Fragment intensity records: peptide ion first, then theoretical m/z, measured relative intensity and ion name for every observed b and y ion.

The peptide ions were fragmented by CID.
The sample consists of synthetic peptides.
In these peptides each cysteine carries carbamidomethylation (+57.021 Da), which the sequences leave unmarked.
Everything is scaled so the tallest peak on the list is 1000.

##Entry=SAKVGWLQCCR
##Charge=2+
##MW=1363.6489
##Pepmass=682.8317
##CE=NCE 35
ProductMz | Relative | label
287.171 | 50 | b3
335.150 | 20 | y2
368.665 | 110 | y5(2+)
386.240 | 270 | b4
443.261 | 60 | b5
461.705 | 10 | y6(2+)
495.180 | 130 | y3
539.750 | 20 | y8(2+)
595.776 | 30 | b10(2+)
603.797 | 450 | y9(2+)
623.239 | 230 | y4
629.341 | 140 | b6
639.316 | 80 | y10(2+)
736.323 | 260 | y5
742.425 | 120 | b7
870.483 | 70 | b8
922.402 | 230 | y6
979.424 | 1000 | y7
1030.514 | 20 | b9
1078.492 | 410 | y8
1190.545 | 30 | b10

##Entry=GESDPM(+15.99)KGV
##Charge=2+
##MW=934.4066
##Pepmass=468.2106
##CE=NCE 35
ProductMz | Relative | label
175.108 | 220 | y2
187.071 | 470 | b2
274.103 | 250 | b3
303.203 | 150 | y3
375.179 | 380 | y7(2+)
381.160 | 30 | b7(2+)
389.130 | 530 | b4
409.671 | 590 | b8(2+)
439.700 | 20 | y8(2+)
450.238 | 510 | y4
486.183 | 20 | b5
547.291 | 1000 | y5
633.218 | 100 | b6
662.318 | 270 | y6
749.350 | 950 | y7
761.313 | 440 | b7
818.335 | 430 | b8

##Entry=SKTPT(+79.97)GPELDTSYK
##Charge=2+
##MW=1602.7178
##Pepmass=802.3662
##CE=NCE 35
ProductMz | Relative | label
310.176 | 50 | y2
317.182 | 30 | b3
397.208 | 250 | y3
414.235 | 50 | b4
428.208 | 10 | y7(2+)
476.735 | 20 | y8(2+)
498.256 | 410 | y4
505.245 | 10 | y9(2+)
553.742 | 10 | b10(2+)
595.249 | 80 | b5
604.266 | 80 | b11(2+)
613.283 | 120 | y5
644.279 | 20 | y11(2+)
647.782 | 10 | b12(2+)
652.270 | 50 | b6
694.803 | 100 | y12(2+)
726.367 | 130 | y6
729.313 | 30 | b13(2+)
749.323 | 80 | b7
758.850 | 70 | y13(2+)
855.409 | 10 | y7
878.366 | 40 | b8
952.462 | 190 | y8
991.450 | 40 | b9
1009.484 | 400 | y9
1106.477 | 250 | b10
1190.498 | 90 | y10
1207.524 | 1000 | b11
1294.556 | 30 | b12
1388.598 | 50 | y12
1457.620 | 40 | b13

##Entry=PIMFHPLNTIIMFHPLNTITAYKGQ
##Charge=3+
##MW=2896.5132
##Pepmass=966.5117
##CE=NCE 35
ProductMz | Relative | label
332.193 | 50 | y3
342.185 | 30 | b3
489.253 | 30 | b4
495.256 | 50 | y4
526.273 | 20 | b9(2+)
566.293 | 30 | y5
582.815 | 30 | b10(2+)
603.330 | 40 | y11(2+)
626.312 | 270 | b5
639.357 | 60 | b11(2+)
667.341 | 60 | y6
671.859 | 40 | y12(2+)
704.878 | 30 | b12(2+)
723.365 | 20 | b6
745.394 | 70 | y13(2+)
778.412 | 50 | b13(2+)
780.425 | 30 | y7
810.914 | 30 | y14(2+)
836.449 | 30 | b7
846.941 | 260 | b14(2+)
867.456 | 30 | y15(2+)
881.473 | 50 | y8
895.468 | 30 | b15(2+)
923.998 | 40 | y16(2+)
950.492 | 20 | b8
952.010 | 20 | b16(2+)
995.516 | 50 | y9
1031.543 | 30 | y18(2+)
1051.539 | 40 | b9
1059.555 | 100 | b18(2+)
1088.085 | 30 | y19(2+)
1116.097 | 60 | b19(2+)
1136.612 | 1000 | y20(2+)
1164.623 | 40 | b10
1166.621 | 100 | b20(2+)
1202.139 | 360 | b21(2+)
1205.652 | 620 | y11
1277.708 | 60 | b11
1278.675 | 180 | y22(2+)
1283.671 | 630 | b22(2+)
1342.711 | 50 | y12
1344.195 | 70 | y23(2+)
1347.719 | 110 | b23(2+)
1376.229 | 20 | b24(2+)
1408.748 | 40 | b12
1489.780 | 20 | y13
1555.816 | 90 | b13
1620.820 | 20 | y14
1692.875 | 30 | b14
1733.904 | 30 | y15

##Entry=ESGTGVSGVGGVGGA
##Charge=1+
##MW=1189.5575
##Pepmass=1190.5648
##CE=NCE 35
ProductMz | Relative | label
360.188 | 27 | y5
417.209 | 55 | y6
516.278 | 68 | y7
531.241 | 68 | b6
573.299 | 123 | y8
618.273 | 41 | b7
660.331 | 685 | y9
759.400 | 41 | y10
774.363 | 260 | b9
816.421 | 205 | y11
831.384 | 41 | b10
888.406 | 137 | b11
917.469 | 123 | y12
974.490 | 452 | y13
987.474 | 1000 | b12
1044.496 | 301 | b13
1061.522 | 178 | y14
1101.517 | 548 | b14

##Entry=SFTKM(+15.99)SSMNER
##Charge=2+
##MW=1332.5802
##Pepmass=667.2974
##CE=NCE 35
ProductMz | Relative | label
235.108 | 48 | b2
336.155 | 95 | b3
418.204 | 95 | y3
464.250 | 48 | b4
499.723 | 286 | y8(2+)
549.245 | 143 | y4
550.247 | 952 | y9(2+)
611.286 | 143 | b5
623.781 | 143 | y10(2+)
636.277 | 476 | y5
723.309 | 667 | y6
870.344 | 1000 | y7
998.439 | 143 | y8
1099.487 | 143 | y9
1159.476 | 95 | b10

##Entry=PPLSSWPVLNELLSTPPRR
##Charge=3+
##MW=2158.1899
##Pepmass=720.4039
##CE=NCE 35
ProductMz | Relative | label
263.166 | 10 | y4(2+)
308.197 | 20 | b3
313.690 | 10 | y5(2+)
357.206 | 30 | y6(2+)
395.229 | 30 | b4
413.748 | 20 | y7(2+)
428.273 | 10 | y3
470.290 | 110 | y8(2+)
482.261 | 30 | b5
525.326 | 80 | y4
534.812 | 30 | y9(2+)
591.833 | 40 | y10(2+)
626.373 | 40 | y5
648.375 | 60 | y11(2+)
668.340 | 110 | b6
697.909 | 150 | y12(2+)
713.405 | 70 | y6
746.436 | 820 | y13(2+)
765.393 | 30 | b7
826.489 | 50 | y7
839.475 | 220 | y14(2+)
864.461 | 90 | b8
882.991 | 360 | y15(2+)
926.507 | 1000 | y16(2+)
939.573 | 40 | y8
977.545 | 60 | b9
983.049 | 600 | y17(2+)
993.046 | 180 | b18(2+)
1031.576 | 710 | y18(2+)
1091.588 | 20 | b10
1220.631 | 50 | b11
1333.715 | 10 | b12

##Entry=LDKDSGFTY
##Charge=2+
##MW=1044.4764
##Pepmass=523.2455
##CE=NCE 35
ProductMz | Relative | label
182.081 | 470 | y1
229.118 | 205 | b2
283.129 | 578 | y2
357.213 | 24 | b3
430.197 | 36 | y3
432.709 | 277 | b8(2+)
472.240 | 96 | b4
487.219 | 36 | y4
559.272 | 120 | b5
574.251 | 36 | y5
616.294 | 72 | b6
689.278 | 48 | y6
763.362 | 699 | b7
817.373 | 518 | y7
864.410 | 1000 | b8
932.400 | 145 | y8

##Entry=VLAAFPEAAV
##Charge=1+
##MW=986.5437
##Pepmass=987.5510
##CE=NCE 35
ProductMz | Relative | label
486.256 | 590 | y5
502.302 | 80 | b5
599.355 | 40 | b6
633.324 | 140 | y6
704.361 | 60 | y7
728.398 | 90 | b7
775.398 | 70 | y8
799.435 | 600 | b8
870.472 | 1000 | b9
888.483 | 80 | y9

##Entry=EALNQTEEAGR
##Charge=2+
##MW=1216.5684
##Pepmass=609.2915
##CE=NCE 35
ProductMz | Relative | label
175.119 | 72 | y1
201.087 | 72 | b2
232.140 | 241 | y2
303.178 | 277 | y3
314.171 | 84 | b3
331.659 | 60 | y6(2+)
395.688 | 36 | y7(2+)
428.214 | 72 | b4
432.220 | 626 | y4
452.710 | 374 | y8(2+)
509.252 | 711 | y9(2+)
544.770 | 193 | y10(2+)
556.273 | 301 | b5
561.263 | 747 | y5
657.320 | 48 | b6
662.310 | 1000 | y6
786.363 | 120 | b7
790.369 | 434 | y7
904.412 | 675 | y8
915.405 | 84 | b8
986.443 | 72 | b9
1017.496 | 120 | y9
1043.464 | 133 | b10
1088.533 | 24 | y10